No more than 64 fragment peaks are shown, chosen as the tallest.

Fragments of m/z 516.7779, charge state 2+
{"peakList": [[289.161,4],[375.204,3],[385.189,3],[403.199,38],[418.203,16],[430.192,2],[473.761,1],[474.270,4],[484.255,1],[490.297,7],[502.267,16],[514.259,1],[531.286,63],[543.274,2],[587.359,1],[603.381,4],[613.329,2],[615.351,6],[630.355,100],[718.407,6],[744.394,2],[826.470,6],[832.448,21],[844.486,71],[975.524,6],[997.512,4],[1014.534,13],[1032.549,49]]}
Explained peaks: y2 289.161 | y3 418.203 | y4 531.286 | y5 630.355 | y6 844.486 | y7 975.524 | b3 403.199 | b4 502.267 | b5 615.351 | b6 744.394 | y4-NH3 514.259 | y5-NH3 613.329 | y6-H2O 826.470 | b3-H2O 385.189 | b4-H2O 484.255 | a3 375.204 | a4 474.270 | a5 587.359 | prec 1032.549
Putative IDs:
  GMK(+86.04)VIENR (0.90)
Molecular formula: C43H77N13O14S; Monoisotopic mass: 1031.5434 Da; Mass error: -2.0 ppm; Share of listed intensity explained: 87%; Backbone bonds with an ion: 6 of 7; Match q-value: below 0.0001; Precursor neutral mass: 1031.541 Da; Order not shown by the fragments: N7-R8

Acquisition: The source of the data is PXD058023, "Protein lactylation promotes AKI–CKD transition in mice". The analysed material came from Mus musculus. Sample details: material: kidney. Digestion was done with trypsin. The instrument was timsTOF Pro. Multiply charged fragments may be listed at their singly charged m/z, since the data were charge-deconvoluted.